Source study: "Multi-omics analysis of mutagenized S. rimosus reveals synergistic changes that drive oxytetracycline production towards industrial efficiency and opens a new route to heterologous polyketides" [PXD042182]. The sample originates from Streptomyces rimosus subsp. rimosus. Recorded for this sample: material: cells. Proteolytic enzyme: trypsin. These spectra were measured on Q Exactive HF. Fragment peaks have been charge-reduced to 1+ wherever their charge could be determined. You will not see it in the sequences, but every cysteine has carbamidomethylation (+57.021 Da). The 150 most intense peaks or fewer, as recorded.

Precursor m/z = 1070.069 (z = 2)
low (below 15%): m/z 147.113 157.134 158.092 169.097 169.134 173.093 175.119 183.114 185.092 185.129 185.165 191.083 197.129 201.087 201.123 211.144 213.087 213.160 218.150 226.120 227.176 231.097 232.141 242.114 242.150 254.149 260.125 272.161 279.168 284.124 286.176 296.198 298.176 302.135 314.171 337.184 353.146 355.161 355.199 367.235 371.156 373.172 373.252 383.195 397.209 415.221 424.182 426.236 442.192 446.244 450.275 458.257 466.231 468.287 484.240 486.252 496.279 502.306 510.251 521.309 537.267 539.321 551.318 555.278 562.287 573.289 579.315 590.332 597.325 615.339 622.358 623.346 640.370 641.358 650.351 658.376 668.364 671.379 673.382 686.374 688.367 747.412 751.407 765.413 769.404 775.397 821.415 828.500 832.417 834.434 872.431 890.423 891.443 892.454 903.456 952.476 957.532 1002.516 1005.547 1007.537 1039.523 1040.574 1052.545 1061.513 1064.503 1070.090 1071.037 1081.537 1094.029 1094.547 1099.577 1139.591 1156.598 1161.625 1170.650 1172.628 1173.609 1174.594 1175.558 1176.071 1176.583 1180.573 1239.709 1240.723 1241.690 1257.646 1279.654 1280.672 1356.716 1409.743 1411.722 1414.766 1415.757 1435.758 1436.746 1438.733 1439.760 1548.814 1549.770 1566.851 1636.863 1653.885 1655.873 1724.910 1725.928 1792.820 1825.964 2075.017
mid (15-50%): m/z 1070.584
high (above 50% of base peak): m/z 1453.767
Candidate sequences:
- LAETASLPVTGPVAGSGEEVVR | 0.99
Calculated mass: 2138.1219 Da | Intensity explained: 69% | Protein: Decarbamoylnovobiocin carbamoyltransferase (novN, A0ABY3YVV6)
Peak labels:
- 157.13: a2
- 158.09: y1-NH3
- 169.13: int. PV-CO
- 173.09: int. TA
- 175.12: y1
- 183.11: int. SL-H2O
- 185.13: b2
- 197.13: int. PV
- 201.09: int. AE
- 201.12: int. SL
- 211.14: int. LP
- 213.09: int. ET-H2O
- 231.10: int. ET
- 242.11: int. TAS-H2O
- 254.15: int. GPV
- 260.13: int. TAS
- 272.16: int. ASL
- 284.12: int. AET-H2O
- 286.18: a3
- 298.18: int. SLP
- 302.14: int. AET
- 314.17: b3
- 355.20: int. PVTG
- 373.17: int. AETA
- 397.21: b4-H2O
- 415.22: b4
- 486.25: b5
- 551.32: int. PVTGPV
- 555.28: b6-H2O
- 573.29: b6
- 658.38: a7
- 668.36: b7-H2O
- 686.37: b7
- 688.37: y6
- 765.41: b8-H2O
- 775.40: y7
- 832.42: y8
- 903.46: y9
- 1002.52: y10
- 1040.57: b11
- 1099.58: y11
- 1156.60: y12
- 1257.65: y13
- 1356.72: y14
- 1435.76: y15-H2O
- 1436.75: y15-NH3
- 1453.77: y15
- 1566.85: y16
- 1636.86: y17-NH3
- 1653.89: y17
- 1724.91: y18
- 1725.93: y18 M+1
- 1825.96: y19